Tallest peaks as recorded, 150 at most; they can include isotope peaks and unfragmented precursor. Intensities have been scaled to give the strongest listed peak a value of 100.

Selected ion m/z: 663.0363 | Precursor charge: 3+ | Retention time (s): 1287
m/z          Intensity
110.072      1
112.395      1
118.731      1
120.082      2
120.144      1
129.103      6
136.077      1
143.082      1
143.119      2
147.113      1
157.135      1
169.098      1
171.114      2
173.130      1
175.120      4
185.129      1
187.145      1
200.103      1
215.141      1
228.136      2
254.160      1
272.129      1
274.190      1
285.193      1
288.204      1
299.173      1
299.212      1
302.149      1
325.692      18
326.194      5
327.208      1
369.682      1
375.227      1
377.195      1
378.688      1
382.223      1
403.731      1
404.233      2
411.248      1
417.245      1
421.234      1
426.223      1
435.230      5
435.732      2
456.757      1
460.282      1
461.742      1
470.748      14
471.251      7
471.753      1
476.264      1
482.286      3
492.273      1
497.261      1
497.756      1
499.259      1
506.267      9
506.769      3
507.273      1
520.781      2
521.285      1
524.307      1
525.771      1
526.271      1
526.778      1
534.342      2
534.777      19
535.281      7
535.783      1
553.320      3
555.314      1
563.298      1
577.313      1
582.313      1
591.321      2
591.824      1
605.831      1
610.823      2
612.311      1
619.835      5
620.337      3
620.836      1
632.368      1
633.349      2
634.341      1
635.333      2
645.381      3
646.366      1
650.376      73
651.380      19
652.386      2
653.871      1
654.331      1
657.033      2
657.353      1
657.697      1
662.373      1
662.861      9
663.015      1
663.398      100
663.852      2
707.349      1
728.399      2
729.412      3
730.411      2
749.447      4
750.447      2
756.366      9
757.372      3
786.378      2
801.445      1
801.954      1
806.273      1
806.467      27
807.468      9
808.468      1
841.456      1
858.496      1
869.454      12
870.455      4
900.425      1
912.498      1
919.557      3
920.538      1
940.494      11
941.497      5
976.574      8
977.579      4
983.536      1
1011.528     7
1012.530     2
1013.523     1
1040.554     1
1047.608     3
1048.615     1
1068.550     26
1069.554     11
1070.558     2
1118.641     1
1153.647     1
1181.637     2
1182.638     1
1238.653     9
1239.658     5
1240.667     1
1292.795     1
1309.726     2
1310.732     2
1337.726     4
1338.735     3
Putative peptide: RPQTESGLAAGLGVPAAHVR
Probability correct: 99%
Modified residues: none
Molecular formula: C85H143N29O26
Intensity explained: 71%
Bond coverage: 16 of 19
Neutral mass: 1986.087 Da
Stretches of unproven order: R1-P2, T4-E5, S6-G7
Peak labels:
110.07  H immonium
143.08  int AA
143.12  int GL-CO
157.14  int LA-CO
169.10  int PA
171.11  int GL
175.12  y1
185.13  int LA
200.10  int AAG
228.14  int GLG
254.16  b2
274.19  y2
299.17  int AGLG
325.69  y6++
326.19  y6++ iso1
369.68  b7-H2O++
375.23  y7++
377.20  int PAAH
378.69  b7++
382.22  b3
411.25  y3
426.22  b8-H2O++
435.23  b8++
435.73  b8++ iso1
460.28  y9++
461.74  b9-H2O++
470.75  b9++
471.25  b9++ iso1
471.75  b9++ iso2
476.26  int PAAHV
482.29  y4
497.26  b10-H2O++
497.76  b10-NH3++
506.27  b10++
506.77  b10++ iso1
507.27  b10++ iso2
524.31  y11++
525.77  b11-H2O++
526.27  b11-H2O++ iso1
534.78  b11++
535.28  b11++ iso1
535.78  b11++ iso2
553.32  y5
582.31  b12-H2O++
591.32  b12++
591.82  b12++ iso1
610.82  b13-H2O++
612.31  b5
619.84  b13++
620.34  b13++ iso1
620.84  b13++ iso2
633.35  y6-NH3
650.38  y6
651.38  y6 iso1
652.39  y6 iso2
657.03  p-H2O+++
657.35  p-NH3+++
749.45  y7
750.45  y7 iso1
756.37  b7
757.37  b7 iso1
806.47  y8
807.47  y8 iso1
808.47  y8 iso2
841.46  a8
869.45  b8
870.46  b8 iso1
912.50  a9
919.56  y9
940.49  b9
941.50  b9 iso1
976.57  y10
977.58  y10 iso1
983.54  a10
1011.53  b10
1012.53  b10 iso1
1040.55  a11
1047.61  y11
1048.62  y11 iso1
1068.55  b11
1069.55  b11 iso1
1070.56  b11 iso2
1118.64  y12
1181.64  b12
1182.64  b12 iso1
1238.65  b13
1239.66  b13 iso1
1240.67  b13 iso2
1309.73  a14
1310.73  a14 iso1
1337.73  b14
1338.74  b14 iso1

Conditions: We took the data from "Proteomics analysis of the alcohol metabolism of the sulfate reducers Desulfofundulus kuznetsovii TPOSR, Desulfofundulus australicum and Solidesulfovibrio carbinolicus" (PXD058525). Conditions of this sample: material: cells; genotype: wild type; treatment: electron donor: methanol; dose: 20 mM; medium: sulfate basal medium with cobalt and vitamin B12; time: mid-exponential phase. Digested with trypsin. Spectra were acquired by HCD fragmentation; the instrument was Orbitrap Exploris 480.